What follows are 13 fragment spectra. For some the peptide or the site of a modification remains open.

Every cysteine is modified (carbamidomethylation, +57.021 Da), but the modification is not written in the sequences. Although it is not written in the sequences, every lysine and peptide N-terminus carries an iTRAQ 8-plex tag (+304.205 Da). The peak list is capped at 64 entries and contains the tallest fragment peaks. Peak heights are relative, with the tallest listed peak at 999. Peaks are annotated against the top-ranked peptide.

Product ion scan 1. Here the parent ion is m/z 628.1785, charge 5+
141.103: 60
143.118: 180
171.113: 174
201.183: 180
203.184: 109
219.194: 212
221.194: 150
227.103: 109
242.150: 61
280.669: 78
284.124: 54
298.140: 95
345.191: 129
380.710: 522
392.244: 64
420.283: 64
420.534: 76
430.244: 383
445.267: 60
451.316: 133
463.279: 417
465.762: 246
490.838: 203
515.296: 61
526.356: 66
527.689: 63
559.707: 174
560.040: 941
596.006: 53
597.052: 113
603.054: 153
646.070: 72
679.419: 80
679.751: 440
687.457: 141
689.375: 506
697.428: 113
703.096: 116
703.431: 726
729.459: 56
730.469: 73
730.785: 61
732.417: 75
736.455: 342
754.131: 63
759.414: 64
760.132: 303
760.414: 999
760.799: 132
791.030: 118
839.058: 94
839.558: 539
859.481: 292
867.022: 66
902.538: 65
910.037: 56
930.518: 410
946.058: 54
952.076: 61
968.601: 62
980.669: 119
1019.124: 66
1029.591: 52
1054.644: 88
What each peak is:
143.118  int. AV-CO
171.113  int. AV
227.103  int. PE
242.150  int. AVA
298.140  int. APE
392.244  b1
445.267  b2-H2O
451.316  y1
463.279  b2
490.838  y3^2
526.356  y4^2
527.689  y6^3
560.040  y7^3
603.054  y8^3
646.070  y9^3
679.751  y10^3
689.375  b4
703.431  y11^3
732.417  a5
736.455  y12^3
760.132  y13^3
760.414  b5
791.030  y6^2
839.558  y7^2
859.481  b6
930.518  b7
968.601  y9^2
980.669  y3
1019.124  y10^2
1029.591  b8
1054.644  y11^2
Putative IDs: {"SAPEAVAVATEEPPKAPKK": "99%"}
Mods: only the fixed ones
Explained intensity: 67%

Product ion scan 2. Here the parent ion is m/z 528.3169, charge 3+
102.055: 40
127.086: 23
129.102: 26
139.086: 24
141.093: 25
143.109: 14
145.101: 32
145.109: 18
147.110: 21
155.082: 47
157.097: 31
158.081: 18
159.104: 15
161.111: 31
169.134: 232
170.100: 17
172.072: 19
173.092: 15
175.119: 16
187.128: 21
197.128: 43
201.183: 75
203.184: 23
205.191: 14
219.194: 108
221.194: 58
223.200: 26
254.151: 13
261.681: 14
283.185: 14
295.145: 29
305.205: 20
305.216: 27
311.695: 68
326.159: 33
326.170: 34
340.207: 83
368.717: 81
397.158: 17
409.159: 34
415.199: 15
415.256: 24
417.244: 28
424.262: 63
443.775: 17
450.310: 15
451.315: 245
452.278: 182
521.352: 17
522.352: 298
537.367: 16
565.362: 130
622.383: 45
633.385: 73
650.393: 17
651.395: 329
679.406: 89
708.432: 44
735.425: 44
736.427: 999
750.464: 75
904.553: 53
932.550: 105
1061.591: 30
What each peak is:
102.055  immonium E
127.086  int. GP-CO
155.082  int. GP
169.134  int. PV-CO
172.072  int. GGG
197.128  int. PV
254.151  int. GPV
261.681  y2^2
305.216  cleaved tag
326.170  int. PVE
415.256  y5-H2O^2
424.262  y5^2
451.315  y1
452.278  b1
522.352  y2
537.367  a2
565.362  b2
622.383  b3
633.385  y3-H2O
651.395  y3
679.406  b4
708.432  a5
736.427  b5
750.464  y4
904.553  a7
932.550  b7
1061.591  b8
Putative IDs: {"FLGGGPVEAK": "99%"}
Mods: only the fixed ones
Explained intensity: 74%

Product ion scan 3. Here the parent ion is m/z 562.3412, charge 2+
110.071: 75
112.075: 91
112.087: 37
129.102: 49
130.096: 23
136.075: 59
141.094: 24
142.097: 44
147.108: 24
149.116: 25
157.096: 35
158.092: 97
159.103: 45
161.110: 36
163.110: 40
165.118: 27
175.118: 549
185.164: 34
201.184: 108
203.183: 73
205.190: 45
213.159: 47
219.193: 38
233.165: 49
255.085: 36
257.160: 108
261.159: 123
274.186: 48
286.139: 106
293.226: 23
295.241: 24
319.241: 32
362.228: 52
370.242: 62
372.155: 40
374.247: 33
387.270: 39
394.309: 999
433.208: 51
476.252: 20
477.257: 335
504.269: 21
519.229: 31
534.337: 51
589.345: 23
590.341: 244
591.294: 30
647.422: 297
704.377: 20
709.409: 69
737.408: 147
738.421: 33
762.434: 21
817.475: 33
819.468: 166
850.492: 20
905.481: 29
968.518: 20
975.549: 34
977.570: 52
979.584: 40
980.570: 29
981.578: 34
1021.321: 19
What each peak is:
112.087  immonium R-NH3
158.092  y1-NH3
175.118  y1
257.160  y2-NH3
274.186  y2
362.228  b1
370.242  y3-NH3
374.247  int. LFL
387.270  y3
477.257  b2
534.337  y4
590.341  b3
647.422  y5
709.409  a4
737.408  b4
738.421  b4 iso1
850.492  b5
Putative IDs: {"GDLFLVR": "99%"}
Mods: only the fixed ones
Explained intensity: 42%

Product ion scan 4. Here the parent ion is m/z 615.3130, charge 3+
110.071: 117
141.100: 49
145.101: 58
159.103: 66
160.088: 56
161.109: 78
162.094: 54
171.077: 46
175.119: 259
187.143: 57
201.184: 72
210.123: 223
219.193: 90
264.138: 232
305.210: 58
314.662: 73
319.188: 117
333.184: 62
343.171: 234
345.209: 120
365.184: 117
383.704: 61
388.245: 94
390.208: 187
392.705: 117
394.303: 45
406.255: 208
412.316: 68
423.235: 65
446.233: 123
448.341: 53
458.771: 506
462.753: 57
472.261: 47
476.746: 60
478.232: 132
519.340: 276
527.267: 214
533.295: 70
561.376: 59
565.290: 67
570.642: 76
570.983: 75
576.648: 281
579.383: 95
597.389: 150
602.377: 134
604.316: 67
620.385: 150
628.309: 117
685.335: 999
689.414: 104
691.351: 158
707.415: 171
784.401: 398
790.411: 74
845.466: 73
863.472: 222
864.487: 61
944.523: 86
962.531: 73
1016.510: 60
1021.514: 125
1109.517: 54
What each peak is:
110.071  immonium H
175.119  y1
264.138  y4^2
305.210  cleaved tag
314.662  y5^2
343.171  y6^2
383.704  y7-H2O^2
390.208  y3
392.705  y7^2
406.255  b1
476.746  y9-H3PO4^2
519.340  b2
527.267  y4
602.377  b3-H2O
620.385  b3
628.309  y5
685.335  y6
689.414  b4-H2O
707.415  b4
784.401  y7
863.472  b6-H3PO4
864.487  b6-H3PO4 iso1
962.531  b7-H3PO4
Putative IDs: {"TLTSSS[Phospho]VVGTHSQR": "70%", "TLTSS[Phospho]SVVGTHSQR": "15%", "TLTS[Phospho]SSVVGTHSQR": "10%"}
Localization is not certain.

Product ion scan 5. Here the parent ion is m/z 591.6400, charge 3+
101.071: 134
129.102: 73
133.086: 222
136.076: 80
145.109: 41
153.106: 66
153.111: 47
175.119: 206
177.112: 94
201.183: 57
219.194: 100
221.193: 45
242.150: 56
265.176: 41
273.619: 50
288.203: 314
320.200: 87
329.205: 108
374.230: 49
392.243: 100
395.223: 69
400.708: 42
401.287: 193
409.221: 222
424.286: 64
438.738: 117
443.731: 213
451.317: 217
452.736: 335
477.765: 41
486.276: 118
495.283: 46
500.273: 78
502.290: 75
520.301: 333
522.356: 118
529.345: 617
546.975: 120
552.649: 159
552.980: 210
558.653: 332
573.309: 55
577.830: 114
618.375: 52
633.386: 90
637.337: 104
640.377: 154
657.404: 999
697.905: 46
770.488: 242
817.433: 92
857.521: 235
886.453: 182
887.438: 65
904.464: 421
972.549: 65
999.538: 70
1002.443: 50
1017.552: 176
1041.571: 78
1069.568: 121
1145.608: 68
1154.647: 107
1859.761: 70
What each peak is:
101.071  immonium Q
175.119  y1
242.150  int. QI
265.176  y4^2
288.203  y2
329.205  y5^2
392.243  b1
401.287  y3
502.290  b2-H2O
520.301  b2
529.345  y4
558.653  precursor-H3PO4^3
577.830  y10-H3PO4^2
633.386  b3
640.377  y5-NH3
657.404  y5
770.488  y6
817.433  b5-H3PO4
857.521  y7
904.464  b6-H3PO4
972.549  y8
1002.443  b6
1017.552  b7-H3PO4
1041.571  y9-H3PO4
1145.608  b8-H3PO4
1154.647  y10-H3PO4
Putative IDs: {"SQIS[Phospho]DSLQQILR isolated at M+1": "90%"}
Mods: phosphorylation on S4
Explained intensity: 58%

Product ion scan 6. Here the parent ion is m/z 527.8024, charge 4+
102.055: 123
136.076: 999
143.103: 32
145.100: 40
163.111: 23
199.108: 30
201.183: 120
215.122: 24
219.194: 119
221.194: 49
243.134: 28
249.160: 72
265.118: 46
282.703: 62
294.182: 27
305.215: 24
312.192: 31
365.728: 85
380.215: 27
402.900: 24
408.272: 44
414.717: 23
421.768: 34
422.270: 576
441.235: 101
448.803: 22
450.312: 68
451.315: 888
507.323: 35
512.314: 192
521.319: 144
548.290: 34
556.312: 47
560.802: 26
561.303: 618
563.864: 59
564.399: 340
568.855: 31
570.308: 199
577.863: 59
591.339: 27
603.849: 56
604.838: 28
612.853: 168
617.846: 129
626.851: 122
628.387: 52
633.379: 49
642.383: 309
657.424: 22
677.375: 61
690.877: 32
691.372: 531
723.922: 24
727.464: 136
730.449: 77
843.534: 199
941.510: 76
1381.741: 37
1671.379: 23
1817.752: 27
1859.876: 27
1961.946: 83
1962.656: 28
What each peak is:
102.055  immonium E
136.076  immonium Y
199.108  int. PT
243.134  int. IE
282.703  y2^2
294.182  int. IPT-H2O
305.215  cleaved tag
312.192  int. IPT
365.728  b4-H3PO4^2
414.717  b4^2
422.270  b5-H3PO4^2
441.235  int. PTIE
451.315  y1
521.319  b7-H3PO4^2
561.303  b7-H2O^2
564.399  y2
570.308  b7^2
577.863  b8-H3PO4^2
617.846  b8-H2O^2
626.851  b8^2
642.383  b9-H3PO4^2
691.372  b9^2
723.922  b10-H3PO4^2
727.464  y3
730.449  b4-H3PO4
843.534  b5-H3PO4
941.510  b5
1381.741  b9
Putative IDs: {"IRSS[Phospho]IPTIEYLK": "55%", "IRS[Phospho]SIPTIEYLK": "45%"}
Localization is not certain.

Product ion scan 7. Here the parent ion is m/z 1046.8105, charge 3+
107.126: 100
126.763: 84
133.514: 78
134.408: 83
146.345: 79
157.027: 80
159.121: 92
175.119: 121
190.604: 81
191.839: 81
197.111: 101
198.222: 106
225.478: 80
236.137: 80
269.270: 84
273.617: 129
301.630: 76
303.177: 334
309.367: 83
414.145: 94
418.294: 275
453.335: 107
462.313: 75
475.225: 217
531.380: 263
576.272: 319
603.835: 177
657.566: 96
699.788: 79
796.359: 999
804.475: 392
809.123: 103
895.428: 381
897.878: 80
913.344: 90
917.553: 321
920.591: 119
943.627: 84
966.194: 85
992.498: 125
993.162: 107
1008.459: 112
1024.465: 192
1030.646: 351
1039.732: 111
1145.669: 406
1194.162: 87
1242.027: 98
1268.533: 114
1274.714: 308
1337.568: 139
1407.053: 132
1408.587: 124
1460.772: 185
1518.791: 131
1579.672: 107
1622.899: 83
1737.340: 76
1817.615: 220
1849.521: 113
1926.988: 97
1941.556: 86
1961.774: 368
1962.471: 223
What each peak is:
175.119  y1
303.177  y3
418.294  b1
475.225  y5
531.380  b2
576.272  y6
796.359  y8
804.475  b5
895.428  y9
917.553  b6
1024.465  y10
1030.646  b7
1145.669  b8
1268.533  y12
1274.714  b9
1337.568  y13-H3PO4
1408.587  y14-H3PO4
1460.772  b11
1579.672  y16-H3PO4
Putative IDs: {"LLSGELLDEGEGNAS[Phospho]DEEVGYTGDGAR isolated at M+1": "98%"}
Mods: phosphorylation on S15
Explained intensity: 53%

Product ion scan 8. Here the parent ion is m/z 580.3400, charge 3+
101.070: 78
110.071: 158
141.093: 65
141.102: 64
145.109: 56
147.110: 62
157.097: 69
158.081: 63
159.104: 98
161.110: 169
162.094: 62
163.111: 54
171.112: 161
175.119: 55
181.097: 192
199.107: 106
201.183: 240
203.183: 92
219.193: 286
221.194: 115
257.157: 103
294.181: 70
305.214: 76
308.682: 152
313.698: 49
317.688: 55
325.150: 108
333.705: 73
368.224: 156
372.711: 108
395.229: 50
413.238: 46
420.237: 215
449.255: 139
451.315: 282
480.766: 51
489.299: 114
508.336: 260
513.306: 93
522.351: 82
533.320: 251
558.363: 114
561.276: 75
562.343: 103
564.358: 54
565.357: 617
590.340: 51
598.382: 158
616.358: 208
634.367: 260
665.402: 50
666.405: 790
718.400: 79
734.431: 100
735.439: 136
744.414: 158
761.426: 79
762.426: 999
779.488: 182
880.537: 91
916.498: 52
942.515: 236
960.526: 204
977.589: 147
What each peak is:
101.070  immonium Q
171.112  int. PT-CO
181.097  int. PT-H2O
199.107  int. PT
305.214  cleaved tag
333.705  y4^2
413.238  int. PTIT
420.237  b1
451.315  y1
489.299  y7^2
508.336  y2
533.320  b2
565.357  y3
616.358  b3-H2O
634.367  b3
666.405  y4
734.431  a4
744.414  b4-H2O
762.426  b4
779.488  y5
880.537  y6
942.515  b6-H2O
960.526  b6
977.589  y7
Putative IDs: {"DLTQPTITGGK": "99%"}
Mods: only the fixed ones
Explained intensity: 60%

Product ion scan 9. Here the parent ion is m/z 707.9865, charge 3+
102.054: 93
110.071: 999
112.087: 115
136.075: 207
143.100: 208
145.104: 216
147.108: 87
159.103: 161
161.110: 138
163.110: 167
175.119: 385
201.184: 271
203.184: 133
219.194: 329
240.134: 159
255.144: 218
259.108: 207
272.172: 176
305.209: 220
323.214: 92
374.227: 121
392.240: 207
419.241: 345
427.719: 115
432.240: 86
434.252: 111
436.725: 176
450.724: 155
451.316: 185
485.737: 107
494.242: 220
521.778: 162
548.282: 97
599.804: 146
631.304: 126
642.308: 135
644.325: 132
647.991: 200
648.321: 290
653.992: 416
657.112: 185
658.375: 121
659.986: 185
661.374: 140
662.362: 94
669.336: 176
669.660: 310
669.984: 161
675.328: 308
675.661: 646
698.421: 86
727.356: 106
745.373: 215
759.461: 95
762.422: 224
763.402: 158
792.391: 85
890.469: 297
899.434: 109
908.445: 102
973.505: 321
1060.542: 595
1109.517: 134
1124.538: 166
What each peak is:
102.054  immonium E
110.071  immonium H
112.087  immonium R-NH3
175.119  y1
255.144  y2-NH3
272.172  y2
305.209  cleaved tag
392.240  b1
419.241  y3
450.724  b6-H3PO4^2
494.242  b7-H3PO4^2
548.282  y4
631.304  y10^2
661.374  y5
675.328  precursor-H3PO4^3
675.661  precursor-H3PO4^3 iso1
762.422  y6
890.469  y7
973.505  y8-CH4SO
1060.542  y9-CH4SO
1124.538  y9
Putative IDs: {"SS[Phospho]SNTHSM[Oxidation]QTLEFPR": "35%", "SSS[Phospho]NTHSM[Oxidation]QTLEFPR": "30%", "S[Phospho]SSNTHSM[Oxidation]QTLEFPR": "15%", "SSSNT[Phospho]HSM[Oxidation]QTLEFPR": "15%"}
Localization is not certain.

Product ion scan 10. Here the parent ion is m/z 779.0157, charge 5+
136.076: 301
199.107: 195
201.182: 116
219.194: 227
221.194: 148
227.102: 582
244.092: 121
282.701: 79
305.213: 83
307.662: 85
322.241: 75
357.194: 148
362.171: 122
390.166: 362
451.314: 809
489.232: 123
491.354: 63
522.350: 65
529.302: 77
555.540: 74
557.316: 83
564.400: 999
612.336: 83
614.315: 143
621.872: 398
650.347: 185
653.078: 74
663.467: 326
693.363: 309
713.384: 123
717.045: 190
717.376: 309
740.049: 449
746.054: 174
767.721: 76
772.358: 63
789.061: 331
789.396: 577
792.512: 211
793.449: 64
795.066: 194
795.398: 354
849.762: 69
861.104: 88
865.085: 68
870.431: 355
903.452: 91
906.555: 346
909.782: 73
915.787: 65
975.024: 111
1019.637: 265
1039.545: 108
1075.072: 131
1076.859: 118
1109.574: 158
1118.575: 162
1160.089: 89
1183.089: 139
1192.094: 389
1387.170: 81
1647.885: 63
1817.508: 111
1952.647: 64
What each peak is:
136.076  immonium Y
199.107  int. PE-CO
227.102  int. PE
244.092  int. NE
282.701  y2^2
305.213  cleaved tag
307.662  b3^2
357.194  b4^2
390.166  int. PEY
451.314  y1
489.232  int. PEYV
529.302  b9^3
564.400  y2
614.315  b3
621.872  b6^2
650.347  b12^3
663.467  y3
693.363  b13^3
713.384  b4
717.045  b14^3
717.376  b14^3 iso1
746.054  b15^3
792.512  y4
793.449  b9^2
795.066  b16^3
795.398  b16^3 iso1
870.431  b18^3
906.555  y5
975.024  b12^2
1019.637  y6
1039.545  b13^2
1075.072  b14^2
1118.575  b15^2
1183.089  b16-H2O^2
1192.094  b16^2
Putative IDs: {"GHDVPKPVM[Oxidation]TFDEASM[Oxidation]PEYVLNEVLK isolated at M+1": "85%", "GHDVPKP[Oxidation]VMTFDEASM[Oxidation]PEYVLNEVLK isolated at M+1": "10%"}
Localization is not certain.
Mods: oxidation on M9 and oxidation on M16
Explained intensity: 70%

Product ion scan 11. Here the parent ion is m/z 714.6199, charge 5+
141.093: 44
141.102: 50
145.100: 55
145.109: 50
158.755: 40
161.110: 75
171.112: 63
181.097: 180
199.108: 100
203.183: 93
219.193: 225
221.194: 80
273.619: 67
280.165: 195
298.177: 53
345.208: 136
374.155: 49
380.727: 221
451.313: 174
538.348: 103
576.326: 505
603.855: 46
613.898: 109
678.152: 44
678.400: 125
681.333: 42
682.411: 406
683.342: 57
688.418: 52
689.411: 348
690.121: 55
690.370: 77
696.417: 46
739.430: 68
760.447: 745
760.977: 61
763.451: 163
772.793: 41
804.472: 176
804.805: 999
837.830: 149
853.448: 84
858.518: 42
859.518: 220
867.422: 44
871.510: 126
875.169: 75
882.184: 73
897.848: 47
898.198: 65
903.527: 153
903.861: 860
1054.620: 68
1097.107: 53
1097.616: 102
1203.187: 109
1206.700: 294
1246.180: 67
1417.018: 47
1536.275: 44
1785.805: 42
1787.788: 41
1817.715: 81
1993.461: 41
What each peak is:
171.112  int. AV
181.097  int. PT-H2O
199.108  int. PT
280.165  int. VPT-H2O
298.177  int. VPT
451.313  y1
576.326  b3
613.898  y5^2
689.411  b4
696.417  y10^3
739.430  y11^3
760.447  b5
763.451  y8^2
804.805  y13^3
837.830  y14^3
859.518  b6
871.510  y15^3
903.861  y16^3
1206.700  y13^2
Putative IDs: {"AAEIAVPTVPVEEKPSDKLTEK isolated at M+1": "99%"}
Mods: only the fixed ones
Explained intensity: 59%

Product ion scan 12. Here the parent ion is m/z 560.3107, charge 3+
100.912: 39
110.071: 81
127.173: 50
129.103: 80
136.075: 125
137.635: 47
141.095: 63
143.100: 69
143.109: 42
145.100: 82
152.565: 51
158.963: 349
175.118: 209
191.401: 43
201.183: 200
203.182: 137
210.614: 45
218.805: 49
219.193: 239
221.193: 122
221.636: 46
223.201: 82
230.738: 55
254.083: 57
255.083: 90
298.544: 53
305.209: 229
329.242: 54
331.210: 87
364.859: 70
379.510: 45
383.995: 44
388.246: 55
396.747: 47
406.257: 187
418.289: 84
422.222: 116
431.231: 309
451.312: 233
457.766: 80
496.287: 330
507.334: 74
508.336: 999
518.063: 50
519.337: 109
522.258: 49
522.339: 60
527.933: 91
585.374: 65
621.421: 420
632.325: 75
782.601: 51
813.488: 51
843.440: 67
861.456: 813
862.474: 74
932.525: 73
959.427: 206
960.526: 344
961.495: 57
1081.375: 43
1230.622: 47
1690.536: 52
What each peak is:
305.209  cleaved tag
406.257  b1
451.312  y1
508.336  y2
519.337  b2
621.421  y3
861.456  b6-H3PO4
862.474  b6-H3PO4 iso1
959.427  b6
960.526  b7-H3PO4
Putative IDs: {"TIS[Phospho]TGDVLGK": "65%", "TIST[Phospho]GDVLGK": "30%"}
Localization is not certain.

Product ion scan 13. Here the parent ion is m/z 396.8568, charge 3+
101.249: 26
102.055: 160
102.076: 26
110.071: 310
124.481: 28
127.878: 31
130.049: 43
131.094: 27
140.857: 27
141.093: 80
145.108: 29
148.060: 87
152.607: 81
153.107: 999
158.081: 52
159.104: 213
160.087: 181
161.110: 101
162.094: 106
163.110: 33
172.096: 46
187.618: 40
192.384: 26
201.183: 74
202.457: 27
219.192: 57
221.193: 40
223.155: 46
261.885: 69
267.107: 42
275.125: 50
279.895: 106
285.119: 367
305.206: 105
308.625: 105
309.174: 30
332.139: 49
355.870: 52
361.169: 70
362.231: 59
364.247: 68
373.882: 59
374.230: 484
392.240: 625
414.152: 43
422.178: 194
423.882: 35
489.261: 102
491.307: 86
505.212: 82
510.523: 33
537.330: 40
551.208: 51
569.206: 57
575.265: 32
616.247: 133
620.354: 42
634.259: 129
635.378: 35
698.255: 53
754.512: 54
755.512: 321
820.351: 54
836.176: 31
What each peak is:
102.055  immonium E
110.071  immonium H
130.049  y1-H2O
148.060  y1
267.107  y2-H2O
285.119  y2
364.247  a1
392.240  b1
422.178  y3
491.307  b2
505.212  y4-CH4SO
551.208  y4-H2O
569.206  y4
620.354  b3
634.259  y5-CH4SO
698.255  y5
Putative IDs: {"SVEM[Oxidation]HHE": "99%"}
Mods: oxidation on M4
Explained intensity: 35%

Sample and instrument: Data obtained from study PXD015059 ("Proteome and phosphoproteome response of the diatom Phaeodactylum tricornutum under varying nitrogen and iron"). The material is from Phaeodactylum tricornutum. Spectra from LTQ Orbitrap Velos.